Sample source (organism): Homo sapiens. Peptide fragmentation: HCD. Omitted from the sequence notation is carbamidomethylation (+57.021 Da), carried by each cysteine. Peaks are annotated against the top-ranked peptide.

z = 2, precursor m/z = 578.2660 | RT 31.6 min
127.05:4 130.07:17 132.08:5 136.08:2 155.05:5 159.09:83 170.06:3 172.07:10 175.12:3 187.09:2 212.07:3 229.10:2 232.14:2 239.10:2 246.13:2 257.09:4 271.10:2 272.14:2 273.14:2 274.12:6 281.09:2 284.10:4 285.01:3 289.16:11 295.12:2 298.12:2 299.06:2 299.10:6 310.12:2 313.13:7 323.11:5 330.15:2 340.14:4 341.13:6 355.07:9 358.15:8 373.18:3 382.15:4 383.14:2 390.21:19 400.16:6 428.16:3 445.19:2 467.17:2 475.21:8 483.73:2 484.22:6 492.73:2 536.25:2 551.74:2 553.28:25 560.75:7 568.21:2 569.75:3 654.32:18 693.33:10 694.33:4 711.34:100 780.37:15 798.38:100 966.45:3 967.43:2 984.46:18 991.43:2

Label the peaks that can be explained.
711.34 y7, 798.38 y8, 159.09 imm(W), 553.28 y5, 390.21 y4, 654.32 y6, 984.46 y9, 780.37 y8-18, 289.16 y3, 693.33 y7-18, 172.07 b2, 358.15 b3, 341.13 b3-17, 484.22 y9-17(2+), 274.12 internal WS, 155.05 b2-17, 340.14 b3-18, 569.75 prec-17(2+), 428.16 b4-17, 373.18 y4-17, 175.12 y1, 966.45 y9-18, 246.13 internal WS-28, 136.08 imm(Y), 492.73 y9(2+), 967.43 y9-17, 330.15 a3, 272.14 y3-17, 445.19 b4, 483.73 y9-18(2+), 536.25 y5-17, 232.14 y2

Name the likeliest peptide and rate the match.
GNWSGTYTGGR
Posterior probability: 99%
Other contenders: nothing close